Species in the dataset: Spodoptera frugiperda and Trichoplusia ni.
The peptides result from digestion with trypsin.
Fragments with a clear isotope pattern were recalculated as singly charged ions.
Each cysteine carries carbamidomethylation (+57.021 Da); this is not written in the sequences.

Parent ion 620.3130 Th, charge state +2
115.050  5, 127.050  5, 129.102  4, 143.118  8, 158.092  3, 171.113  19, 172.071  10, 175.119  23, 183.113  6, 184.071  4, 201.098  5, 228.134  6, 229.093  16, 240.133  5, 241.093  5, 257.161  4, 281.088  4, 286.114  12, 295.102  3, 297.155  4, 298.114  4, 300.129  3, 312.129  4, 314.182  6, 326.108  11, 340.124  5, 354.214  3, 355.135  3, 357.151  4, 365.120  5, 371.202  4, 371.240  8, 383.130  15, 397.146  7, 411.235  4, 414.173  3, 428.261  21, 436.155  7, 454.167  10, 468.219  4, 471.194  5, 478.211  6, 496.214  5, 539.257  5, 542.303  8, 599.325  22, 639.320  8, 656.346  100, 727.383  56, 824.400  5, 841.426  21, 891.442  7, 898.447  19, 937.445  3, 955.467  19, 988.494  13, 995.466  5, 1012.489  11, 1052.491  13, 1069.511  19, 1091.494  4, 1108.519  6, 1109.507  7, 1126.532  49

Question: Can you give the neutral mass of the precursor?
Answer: Applying (m/z − 1.00728) × 2 yields 1238.611 Da.

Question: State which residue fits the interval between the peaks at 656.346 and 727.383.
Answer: The residue mass of alanine (A) is 71.037, which matches the gap of 71.037.

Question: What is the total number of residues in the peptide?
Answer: The peptide has 15 residues.

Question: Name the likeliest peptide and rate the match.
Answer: IGGGGGNAGGNGPVR - 99%

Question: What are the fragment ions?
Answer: [(115.050, "int(GG)"), (143.118, "a2"), (158.092, "y1-NH3"), (171.113, "b2"), (172.071, "int(GN)"), (175.119, "y1"), (228.134, "b3"), (229.093, "int(GGN)"), (257.161, "y2-NH3"), (286.114, "int(GGGN)"), (300.129, "int(GGNA)"), (354.214, "y3-NH3"), (371.240, "y3"), (411.235, "y4-NH3"), (428.261, "y4"), (496.214, "b7-NH3"), (542.303, "y5"), (599.325, "y6"), (639.320, "y7-NH3"), (656.346, "y7"), (727.383, "y8"), (824.400, "y9-NH3"), (841.426, "y9"), (898.447, "y10"), (955.467, "y11"), (995.466, "y12-NH3"), (1012.489, "y12"), (1052.491, "y13-NH3"), (1069.511, "y13"), (1109.507, "y14-NH3"), (1126.532, "y14")]

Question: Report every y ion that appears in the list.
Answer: y1, y3, y4, y5, y6, y7, y8, y9, y10, y11, y12, y13 and y14.

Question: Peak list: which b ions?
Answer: b2 and b3.

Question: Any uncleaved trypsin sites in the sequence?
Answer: No site was missed.

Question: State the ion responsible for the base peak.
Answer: Ion y7 is the peak at m/z 656.346: the last 7 residues (GGNGPVR), charge 1+.